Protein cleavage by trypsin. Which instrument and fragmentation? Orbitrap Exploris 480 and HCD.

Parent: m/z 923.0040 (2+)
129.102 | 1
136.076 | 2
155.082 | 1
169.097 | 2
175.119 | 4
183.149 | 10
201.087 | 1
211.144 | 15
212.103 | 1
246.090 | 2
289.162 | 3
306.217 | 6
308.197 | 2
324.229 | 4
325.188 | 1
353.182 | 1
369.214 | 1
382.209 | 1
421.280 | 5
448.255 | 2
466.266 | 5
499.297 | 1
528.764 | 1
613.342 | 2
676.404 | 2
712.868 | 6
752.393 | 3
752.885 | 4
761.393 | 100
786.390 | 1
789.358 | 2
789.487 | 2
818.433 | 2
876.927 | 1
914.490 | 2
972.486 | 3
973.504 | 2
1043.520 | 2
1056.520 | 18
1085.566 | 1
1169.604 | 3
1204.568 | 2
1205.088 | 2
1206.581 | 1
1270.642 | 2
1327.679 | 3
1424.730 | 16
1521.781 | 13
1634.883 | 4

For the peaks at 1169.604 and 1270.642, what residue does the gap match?
Here the gap is 101.038, a match for threonine (T) with its residue mass of 101.048.

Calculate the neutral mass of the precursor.
Computed: 1843.993 Da. Method: (m/z − 1.00728) × 2.

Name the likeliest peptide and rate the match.
LPLPPGTLPGLWNAENR
Chance of being right: 99%

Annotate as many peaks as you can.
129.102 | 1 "none"
136.076 | 2 "none"
155.082 | 1 "int. PG"
169.097 | 2 "none"
175.119 | 4 "y1"
183.149 | 10 "a2"
201.087 | 1 "int. AE"
211.144 | 15 "b2"
212.103 | 1 "none"
246.090 | 2 "none"
289.162 | 3 "y2"
306.217 | 6 "b3-H2O"
308.197 | 2 "int. PLP"
324.229 | 4 "b3"
325.188 | 1 "none"
353.182 | 1 "int. PPGT"
369.214 | 1 "int. PGTL"
382.209 | 1 "none"
421.280 | 5 "b4"
448.255 | 2 "none"
466.266 | 5 "int. PPGTL"
499.297 | 1 "none"
528.764 | 1 "y9 2+"
613.342 | 2 "none"
676.404 | 2 "b7"
712.868 | 6 "y13 2+"
752.393 | 3 "y14-H2O 2+"
752.885 | 4 "y14-NH3 2+"
761.393 | 100 "y14 2+"
786.390 | 1 "none"
789.358 | 2 "y6"
789.487 | 2 "b8"
818.433 | 2 "none"
876.927 | 1 "none"
914.490 | 2 "parent-NH3 2+"
972.486 | 3 "none"
973.504 | 2 "none"
1043.520 | 2 "none"
1056.520 | 18 "y9"
1085.566 | 1 "none"
1169.604 | 3 "y10"
1204.568 | 2 "none"
1205.088 | 2 "none"
1206.581 | 1 "none"
1270.642 | 2 "y11"
1327.679 | 3 "y12"
1424.730 | 16 "y13"
1521.781 | 13 "y14"
1634.883 | 4 "none"

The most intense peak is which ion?
m/z 761.393 is assigned as y14 2+, that is, the last 14 residues (PPGTLPGLWNAENR), charge 2+.

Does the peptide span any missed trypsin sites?
No.

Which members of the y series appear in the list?
y1, y2, y6, y9, y10, y11, y12, y13 and y14.